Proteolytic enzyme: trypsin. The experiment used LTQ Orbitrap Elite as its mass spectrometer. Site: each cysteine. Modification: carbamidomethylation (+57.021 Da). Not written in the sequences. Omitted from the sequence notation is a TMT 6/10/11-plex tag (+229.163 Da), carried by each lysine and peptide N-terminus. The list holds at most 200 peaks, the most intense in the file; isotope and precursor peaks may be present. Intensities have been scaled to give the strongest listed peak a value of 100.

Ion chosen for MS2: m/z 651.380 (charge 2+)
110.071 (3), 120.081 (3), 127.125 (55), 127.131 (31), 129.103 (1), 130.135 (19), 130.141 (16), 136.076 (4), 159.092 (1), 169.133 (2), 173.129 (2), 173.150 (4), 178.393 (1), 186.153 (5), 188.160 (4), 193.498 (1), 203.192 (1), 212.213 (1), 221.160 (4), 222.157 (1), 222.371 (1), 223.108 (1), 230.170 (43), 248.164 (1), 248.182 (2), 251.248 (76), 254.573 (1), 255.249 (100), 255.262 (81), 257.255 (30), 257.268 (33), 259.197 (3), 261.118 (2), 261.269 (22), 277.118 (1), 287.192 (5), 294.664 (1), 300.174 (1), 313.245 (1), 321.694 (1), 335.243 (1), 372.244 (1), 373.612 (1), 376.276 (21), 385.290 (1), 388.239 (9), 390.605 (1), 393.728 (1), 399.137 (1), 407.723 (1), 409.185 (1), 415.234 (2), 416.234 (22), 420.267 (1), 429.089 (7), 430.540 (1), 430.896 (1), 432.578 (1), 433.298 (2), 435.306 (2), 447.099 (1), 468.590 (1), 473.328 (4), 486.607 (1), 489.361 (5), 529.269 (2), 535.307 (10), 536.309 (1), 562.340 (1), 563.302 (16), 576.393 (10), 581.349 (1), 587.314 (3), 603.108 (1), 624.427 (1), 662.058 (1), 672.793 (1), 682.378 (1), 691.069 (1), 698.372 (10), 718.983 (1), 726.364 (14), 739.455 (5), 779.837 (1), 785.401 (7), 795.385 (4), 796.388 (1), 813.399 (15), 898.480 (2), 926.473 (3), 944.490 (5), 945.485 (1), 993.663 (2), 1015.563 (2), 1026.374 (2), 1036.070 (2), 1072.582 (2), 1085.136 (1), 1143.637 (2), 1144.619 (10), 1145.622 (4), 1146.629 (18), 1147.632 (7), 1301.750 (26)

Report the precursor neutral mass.
1300.745 Da, where the mass equals 2 times (m/z − 1.00728).

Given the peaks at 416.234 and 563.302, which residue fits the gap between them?
Gap of 147.068 observed, consistent with residue mass 147.068 for phenylalanine (F).

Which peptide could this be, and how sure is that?
GEFYSIK
Conf.: very high, 99%
Other possibilities: nothing close

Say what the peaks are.
120.081: immonium F, 127.125: reporter ion, 127.131: reporter ion, 130.135: reporter ion, 130.141: reporter ion, 136.076: immonium Y, 230.170: cleaved tag, 259.197: a1, 287.192: b1, 376.276: y1, 388.239: a2, 416.234: b2, 489.361: y2, 535.307: a3, 536.309: a3 iso1, 563.302: b3, 576.393: y3, 698.372: a4, 726.364: b4, 739.455: y4, 785.401: a5, 795.385: b5-H2O, 796.388: b5-H2O iso1, 813.399: b5, 1015.563: y6, 1301.750: precursor

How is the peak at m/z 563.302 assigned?
For m/z 563.302, the assignment is b3: the first 3 residues (GEF), charge 1+.

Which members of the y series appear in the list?
y1, y2, y3, y4 and y6.